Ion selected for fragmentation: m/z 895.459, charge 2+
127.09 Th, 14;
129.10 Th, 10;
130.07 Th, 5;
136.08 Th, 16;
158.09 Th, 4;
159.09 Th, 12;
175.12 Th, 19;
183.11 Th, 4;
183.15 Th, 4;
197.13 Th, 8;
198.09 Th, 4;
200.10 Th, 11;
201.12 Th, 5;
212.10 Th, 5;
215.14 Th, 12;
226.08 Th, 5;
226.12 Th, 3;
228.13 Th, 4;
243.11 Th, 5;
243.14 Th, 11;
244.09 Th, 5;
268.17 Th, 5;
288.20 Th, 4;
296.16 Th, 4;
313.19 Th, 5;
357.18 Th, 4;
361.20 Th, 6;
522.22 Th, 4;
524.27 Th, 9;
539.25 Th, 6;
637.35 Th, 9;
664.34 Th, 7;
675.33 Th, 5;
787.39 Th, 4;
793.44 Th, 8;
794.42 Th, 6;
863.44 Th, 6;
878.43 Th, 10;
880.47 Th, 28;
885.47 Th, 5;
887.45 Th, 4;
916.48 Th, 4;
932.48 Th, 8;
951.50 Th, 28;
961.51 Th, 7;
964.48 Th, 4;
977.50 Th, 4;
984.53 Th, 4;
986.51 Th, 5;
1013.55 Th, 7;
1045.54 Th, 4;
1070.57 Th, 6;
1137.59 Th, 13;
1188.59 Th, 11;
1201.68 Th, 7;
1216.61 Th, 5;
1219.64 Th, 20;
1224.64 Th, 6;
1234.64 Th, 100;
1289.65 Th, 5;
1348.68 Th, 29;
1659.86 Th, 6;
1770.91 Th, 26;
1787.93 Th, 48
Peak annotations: y1 +R at 175.12; y2 +W at 361.20; y3 +Y at 524.27; y4 +L at 637.35; y6 +GV at 793.44; y7 +S at 880.47; y8 +A at 951.50; y9 +W at 1137.59; y10 +P at 1234.64; y11 +N at 1348.68; b2 +EL at 243.14; y1-NH3 at 158.09; y7-NH3 at 863.44; b3-H2O at 296.16; b5-NH3 at 539.25; a2 at 215.14; internal AQ at 200.10; internal NP at 212.10; internal QN at 243.11; internal LAQ at 313.19; Y immonium at 136.08; W immonium at 159.09
Candidates, best first:
1. ELAQNPWASGVLYWR (confidence 99%)
PTMs: none
Theoretical neutral mass: 1788.8948 Da
Explained intensity: 52%
Bond coverage: 11 of 14
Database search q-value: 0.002
Measured neutral mass: 1788.903 Da

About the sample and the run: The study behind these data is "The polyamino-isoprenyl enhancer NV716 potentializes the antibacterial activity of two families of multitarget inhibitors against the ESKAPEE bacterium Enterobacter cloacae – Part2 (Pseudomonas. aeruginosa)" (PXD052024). Sample species: Pseudomonas aeruginosa BWHPSA046. Experimental condition: strain: PAO1; material: total cell lysate; extract: streptavidin enrichment of desthiobiotin-clicked proteins. For digestion, trypsin was used. Mass spectrometer: Q Exactive Plus. Charge deconvolution was applied to those fragments whose charge was readable.